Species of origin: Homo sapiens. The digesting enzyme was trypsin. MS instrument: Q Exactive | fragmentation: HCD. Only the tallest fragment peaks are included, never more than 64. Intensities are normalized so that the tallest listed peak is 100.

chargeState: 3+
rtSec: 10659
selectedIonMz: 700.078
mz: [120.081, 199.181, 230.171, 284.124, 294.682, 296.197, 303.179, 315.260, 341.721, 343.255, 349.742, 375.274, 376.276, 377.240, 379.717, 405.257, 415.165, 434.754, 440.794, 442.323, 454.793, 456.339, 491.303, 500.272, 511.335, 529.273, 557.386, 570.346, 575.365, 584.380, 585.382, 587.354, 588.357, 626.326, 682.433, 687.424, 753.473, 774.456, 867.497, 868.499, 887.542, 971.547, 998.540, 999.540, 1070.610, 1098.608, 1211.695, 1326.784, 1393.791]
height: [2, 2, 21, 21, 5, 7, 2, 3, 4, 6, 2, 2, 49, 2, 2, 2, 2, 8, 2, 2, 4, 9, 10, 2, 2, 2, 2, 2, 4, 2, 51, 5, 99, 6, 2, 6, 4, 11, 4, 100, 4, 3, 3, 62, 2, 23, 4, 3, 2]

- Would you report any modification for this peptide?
  Yes, record a TMT 6/10/11-plex tag on the N-terminus and a TMT 6/10/11-plex tag on K15.

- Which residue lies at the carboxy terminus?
  Lysine, symbol K.

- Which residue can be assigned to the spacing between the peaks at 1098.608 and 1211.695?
  The step is 113.087; leucine or isoleucine (L/I) has residue mass 113.084 and matches it.

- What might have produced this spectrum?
  (tmt)-LLEPADMVLLSVPDK(tmt) (secure, 99%)

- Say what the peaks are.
  868.499 is b6, 588.357 is y3, 999.540 is b7, 585.382 is b3, 376.276 is y1, 1098.608 is b8, 284.124 is PAD internal, 230.171 is whole tag, 774.456 is y5, 491.303 is y2, 456.339 is b2, 343.255 is b1, 687.424 is y4, 294.682 is y3++, 1211.695 is b9, 887.542 is y6, 753.473 is b5, 971.547 is a7, 315.260 is a1, 557.386 is a3, 1070.610 is a8, 1393.791 is b11-H2O, 415.165 is PADM internal, 682.433 is b4, 570.346 is y3-H2O

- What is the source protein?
  EH domain-binding protein 1-like protein 1 (EHBP1L1, Q8N3D4), residues 1113 to 1127.

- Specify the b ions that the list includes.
  b1, b2, b3, b4, b5, b6, b7, b8 and b9.

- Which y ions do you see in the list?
  y1, y2, y3, y4, y5 and y6.